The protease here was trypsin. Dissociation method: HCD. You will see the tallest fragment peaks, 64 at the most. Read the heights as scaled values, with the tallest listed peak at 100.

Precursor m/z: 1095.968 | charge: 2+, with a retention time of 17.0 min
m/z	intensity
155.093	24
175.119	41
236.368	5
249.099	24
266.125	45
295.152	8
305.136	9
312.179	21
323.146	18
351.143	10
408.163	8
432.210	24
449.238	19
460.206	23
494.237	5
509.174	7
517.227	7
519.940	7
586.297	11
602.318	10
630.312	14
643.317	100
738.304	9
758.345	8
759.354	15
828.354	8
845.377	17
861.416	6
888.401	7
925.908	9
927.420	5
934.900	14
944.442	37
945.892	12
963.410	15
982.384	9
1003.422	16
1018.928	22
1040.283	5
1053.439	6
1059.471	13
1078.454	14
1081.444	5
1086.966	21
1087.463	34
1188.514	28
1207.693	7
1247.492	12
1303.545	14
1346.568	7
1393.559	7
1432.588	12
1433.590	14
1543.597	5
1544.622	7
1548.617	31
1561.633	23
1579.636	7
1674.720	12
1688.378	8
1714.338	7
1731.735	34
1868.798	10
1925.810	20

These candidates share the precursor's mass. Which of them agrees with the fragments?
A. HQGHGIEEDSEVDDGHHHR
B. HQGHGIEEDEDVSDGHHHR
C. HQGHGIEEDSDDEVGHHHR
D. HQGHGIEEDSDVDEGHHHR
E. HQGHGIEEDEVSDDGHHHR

HQGHGIEEDEDVSDGHHHR, option B. Matched fragment ions of the b and y series: 26 for A, 31 for B, 24 for C, 24 for D and 27 for E.

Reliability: 99%
Peaks accounted for:
- 643.317: y5+
- 266.125: b2+
- 175.119: y1+
- 944.442: y8+
- 1731.735: y15+
- 1087.463: prec-NH3++
- 1548.617: b14+
- 1188.514: y10+
- 249.099: b2-NH3+
- 432.210: y3-NH3+
- 460.206: b4+
- 1561.633: y13+
- 1018.928: y18-NH3++
- 1086.966: prec-H2O++
- 312.179: y2+
- 1925.810: y17+
- 449.238: y3+
- 323.146: b3+
- 845.377: y7+
- 1003.422: b9+
- 759.354: b7+
- 963.410: y17++
- 934.900: y16++
- 1303.545: y11+
- 630.312: b6+
- 1433.590: b13+
- 1059.471: y9+
- 1247.492: b11+
- 1674.720: y14+
- 1432.588: y12+
- 586.297: y4+
- 602.318: a6+
- 1868.798: y16+
- 305.136: b3-H2O+
- 828.354: y7-NH3+
- 758.345: y6+
- 295.152: a3+
- 1346.568: b12+
- 888.401: b8+
- 517.227: b5+
- 927.420: y8-NH3+